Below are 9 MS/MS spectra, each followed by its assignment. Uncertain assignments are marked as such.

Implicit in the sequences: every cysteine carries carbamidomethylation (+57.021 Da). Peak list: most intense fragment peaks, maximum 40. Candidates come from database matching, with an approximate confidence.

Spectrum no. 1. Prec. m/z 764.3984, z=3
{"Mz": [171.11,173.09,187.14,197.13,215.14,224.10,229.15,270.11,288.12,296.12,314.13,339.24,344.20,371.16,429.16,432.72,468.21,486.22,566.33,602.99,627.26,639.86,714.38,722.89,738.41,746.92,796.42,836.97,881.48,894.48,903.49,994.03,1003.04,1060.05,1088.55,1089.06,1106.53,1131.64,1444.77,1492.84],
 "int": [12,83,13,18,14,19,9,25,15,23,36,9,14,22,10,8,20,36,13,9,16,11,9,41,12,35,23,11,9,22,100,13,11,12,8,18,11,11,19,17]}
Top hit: ITFPLKQQRHTAAPTDPTDGP (prob. 90%)
What each peak is:
mz,ion
173.09,y2
187.14,a2
197.13,b2-H2O
215.14,b2
270.11,y3-H2O
288.12,y3
296.12,internal-PTD-H2O
314.13,internal-PTD
339.24,internal-PLK
344.20,b3-H2O
371.16,y4-H2O
429.16,internal-DPTD
468.21,y5-H2O
486.22,y5
627.26,internal-PTDPTD
738.41,b13-NH3^2+
746.92,b13^2+
836.97,b15-H2O^2+
894.48,b16-H2O^2+
903.49,b16^2+
994.03,b18-NH3^2+
1060.05,b19^2+
1088.55,b20^2+
1089.06,b20^2+ iso1
1492.84,b13

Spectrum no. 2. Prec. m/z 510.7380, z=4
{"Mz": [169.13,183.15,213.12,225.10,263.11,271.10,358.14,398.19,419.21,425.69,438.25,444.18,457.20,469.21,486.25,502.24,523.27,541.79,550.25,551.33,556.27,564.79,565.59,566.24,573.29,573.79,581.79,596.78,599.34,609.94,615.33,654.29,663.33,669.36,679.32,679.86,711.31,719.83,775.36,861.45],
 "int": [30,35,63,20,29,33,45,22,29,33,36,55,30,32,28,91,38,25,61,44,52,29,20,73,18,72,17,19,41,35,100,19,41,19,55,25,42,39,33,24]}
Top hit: RDGDSYRSPWSNKYDPP (prob. 90%)
What each peak is:
mz,ion
213.12,y2
425.69,b7^2+
444.18,b4
469.21,b8^2+
609.94,b15^3+
654.29,b11^2+
711.31,b12^2+
775.36,b13^2+

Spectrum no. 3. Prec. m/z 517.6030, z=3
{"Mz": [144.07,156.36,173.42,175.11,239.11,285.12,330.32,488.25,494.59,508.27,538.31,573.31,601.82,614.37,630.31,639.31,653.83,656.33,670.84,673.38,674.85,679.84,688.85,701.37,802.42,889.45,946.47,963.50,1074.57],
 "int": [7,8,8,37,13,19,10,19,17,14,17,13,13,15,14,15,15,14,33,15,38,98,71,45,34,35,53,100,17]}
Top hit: VPRGQYTSGKGSSAVG (prob. 90%)
What each peak is:
mz,ion
175.11,y2
538.31,b5
673.38,a6
679.84,b14-H2O^2+
688.85,b14^2+
701.37,b6
802.42,b7
889.45,b8
946.47,b9
1074.57,b10

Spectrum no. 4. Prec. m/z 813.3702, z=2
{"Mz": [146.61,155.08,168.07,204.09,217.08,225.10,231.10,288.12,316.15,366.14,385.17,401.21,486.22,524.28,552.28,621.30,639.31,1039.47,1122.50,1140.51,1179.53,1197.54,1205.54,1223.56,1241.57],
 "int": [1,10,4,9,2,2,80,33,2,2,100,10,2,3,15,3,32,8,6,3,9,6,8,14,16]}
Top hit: TDVVHSPSTDTTPGPD (prob. 99%)
What each peak is:
mz,ion
155.08,internal-PG
217.08,b2
225.10,internal-HS
231.10,y2
288.12,y3
316.15,b3
385.17,y4
486.22,y5
524.28,a5
552.28,b5
639.31,b6
1039.47,b10
1122.50,b11-H2O
1140.51,b11
1223.56,b12-H2O
1241.57,b12

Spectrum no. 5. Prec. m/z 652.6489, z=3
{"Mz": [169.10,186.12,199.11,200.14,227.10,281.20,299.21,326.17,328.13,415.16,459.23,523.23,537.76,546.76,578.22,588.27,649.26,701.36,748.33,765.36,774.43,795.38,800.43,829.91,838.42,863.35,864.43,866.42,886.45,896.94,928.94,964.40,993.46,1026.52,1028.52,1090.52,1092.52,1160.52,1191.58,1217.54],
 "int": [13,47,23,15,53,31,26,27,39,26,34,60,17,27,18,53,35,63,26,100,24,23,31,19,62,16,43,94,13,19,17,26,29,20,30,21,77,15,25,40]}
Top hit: SLPEPSSPAEPSPPADPSPP (prob. 60%)
What each peak is:
mz,ion
795.38,b8
838.42,a9
866.42,b9
1092.52,b11

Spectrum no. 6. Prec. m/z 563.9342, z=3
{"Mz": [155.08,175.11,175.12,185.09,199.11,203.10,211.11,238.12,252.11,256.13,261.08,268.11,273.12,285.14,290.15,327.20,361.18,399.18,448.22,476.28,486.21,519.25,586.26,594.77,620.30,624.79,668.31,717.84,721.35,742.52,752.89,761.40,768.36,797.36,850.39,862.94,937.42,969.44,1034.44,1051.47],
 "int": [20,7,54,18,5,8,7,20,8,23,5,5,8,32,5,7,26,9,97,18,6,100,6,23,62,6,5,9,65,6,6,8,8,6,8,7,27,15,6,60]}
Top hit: GPTVFHNSETTASADR (prob. 99%)
What each peak is:
mz,ion
155.08,b2
175.11,internal-TT-CO
175.12,y1
185.09,internal-TT-H2O
199.11,internal-PT
203.10,internal-TT
238.12,b3-H2O
252.11,internal-HN
256.13,b3
273.12,y2-NH3
285.14,internal-FH
290.15,y2
361.18,y3
399.18,internal-FHN
448.22,y4
486.21,internal-FHNS
519.25,y5
586.26,y11-NH3^2+
594.77,y11^2+
620.30,y6
717.84,y13^2+
721.35,y7
768.36,y14^2+
850.39,y8
937.42,y9
969.44,b9
1034.44,y10-NH3
1051.47,y10

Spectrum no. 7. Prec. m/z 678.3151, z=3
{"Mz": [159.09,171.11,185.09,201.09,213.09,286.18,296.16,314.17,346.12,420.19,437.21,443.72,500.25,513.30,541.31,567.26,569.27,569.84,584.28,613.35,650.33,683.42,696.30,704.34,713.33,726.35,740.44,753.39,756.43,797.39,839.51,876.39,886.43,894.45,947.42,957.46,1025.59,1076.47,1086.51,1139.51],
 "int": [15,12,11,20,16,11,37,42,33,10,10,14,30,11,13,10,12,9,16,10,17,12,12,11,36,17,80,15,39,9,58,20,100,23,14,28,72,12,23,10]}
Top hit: PAGPNFEYAEAPSRLSPDD (prob. 90%)
What each peak is:
mz,ion
346.12,y3
420.19,b5-NH3
437.21,b5
443.72,y8^2+
541.31,internal-PSRLS
567.26,b6-NH3
584.28,b6
696.30,b7-NH3
713.33,b7
876.39,b8
886.43,y8
947.42,b9
957.46,y9
1076.47,b10
1086.51,y10

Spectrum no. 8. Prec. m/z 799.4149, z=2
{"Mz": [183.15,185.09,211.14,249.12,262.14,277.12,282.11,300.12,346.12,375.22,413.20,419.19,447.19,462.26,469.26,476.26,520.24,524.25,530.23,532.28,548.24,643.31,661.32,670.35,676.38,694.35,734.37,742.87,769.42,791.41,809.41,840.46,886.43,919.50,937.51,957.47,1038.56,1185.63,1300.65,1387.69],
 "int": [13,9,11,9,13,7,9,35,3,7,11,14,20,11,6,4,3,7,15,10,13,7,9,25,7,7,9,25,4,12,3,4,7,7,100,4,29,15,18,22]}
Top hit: LPSDFTPAVHASLDK (prob. 99%)
What each peak is:
mz,ion
183.15,a2
185.09,internal-PS
211.14,b2
249.12,internal-FT
262.14,y2
282.11,internal-PSD-H2O
300.12,internal-PSD
375.22,y3
413.20,b4
447.19,internal-PSDF
462.26,y4
469.26,y9^2+
476.26,internal-PAVHA
548.24,internal-PSDFT
643.31,b6-H2O
661.32,b6
670.35,y6
694.35,y13^2+
742.87,y14^2+
769.42,y7
840.46,y8
919.50,y9-H2O
937.51,y9
1038.56,y10
1185.63,y11
1300.65,y12
1387.69,y13

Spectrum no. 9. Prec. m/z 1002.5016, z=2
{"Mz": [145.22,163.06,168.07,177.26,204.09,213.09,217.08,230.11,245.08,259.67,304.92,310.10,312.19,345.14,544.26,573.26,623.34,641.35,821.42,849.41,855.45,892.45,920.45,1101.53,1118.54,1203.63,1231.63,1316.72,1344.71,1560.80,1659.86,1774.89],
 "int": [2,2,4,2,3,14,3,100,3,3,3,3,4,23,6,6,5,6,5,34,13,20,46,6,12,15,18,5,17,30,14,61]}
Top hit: DEATRYLAPTILTDVDPN (prob. 99%)
What each peak is:
mz,ion
213.09,y2-NH3
217.08,a2
230.11,y2
245.08,b2
312.19,internal-PTI
345.14,y3
573.26,b5
641.35,internal-PTILTD
821.42,b15-H2O^2+
849.41,b7
892.45,a8
920.45,b8
1118.54,b10
1203.63,a11
1231.63,b11
1316.72,a12
1344.71,b12
1560.80,b14
1659.86,b15
1774.89,b16

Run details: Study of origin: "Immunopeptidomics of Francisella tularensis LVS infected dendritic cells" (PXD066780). Prep note: protease digestion skipped. Source instrument: Q Exactive.